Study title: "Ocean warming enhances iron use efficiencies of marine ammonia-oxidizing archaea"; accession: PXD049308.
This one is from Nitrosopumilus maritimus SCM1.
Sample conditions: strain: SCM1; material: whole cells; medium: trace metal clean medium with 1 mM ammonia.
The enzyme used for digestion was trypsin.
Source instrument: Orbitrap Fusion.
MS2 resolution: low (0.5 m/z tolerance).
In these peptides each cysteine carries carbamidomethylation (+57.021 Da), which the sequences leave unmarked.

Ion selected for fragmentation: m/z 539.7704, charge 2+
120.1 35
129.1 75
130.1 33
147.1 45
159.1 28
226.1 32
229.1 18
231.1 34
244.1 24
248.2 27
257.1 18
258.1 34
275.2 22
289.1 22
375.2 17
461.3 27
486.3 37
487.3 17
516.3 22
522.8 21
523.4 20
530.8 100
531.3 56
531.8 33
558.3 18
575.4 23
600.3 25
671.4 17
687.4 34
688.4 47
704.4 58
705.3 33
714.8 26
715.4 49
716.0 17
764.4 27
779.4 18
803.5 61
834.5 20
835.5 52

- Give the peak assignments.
  immonium F (120.1); y1-H2O (129.1); y1 (147.1); immonium W (159.1); a2 (248.2); y2-H2O (257.1); b2-H2O (258.1); y2 (275.2); b3 (375.2); y3 (461.3); b4-H2O (486.3); parent-H2O²⁺ (530.8); y4-NH3 (558.3); y4 (575.4); b5-H2O (600.3); y5 (704.4); y5 13C (705.3); y6 (803.5)

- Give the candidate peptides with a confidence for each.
  QFVENWQK, probability 0.99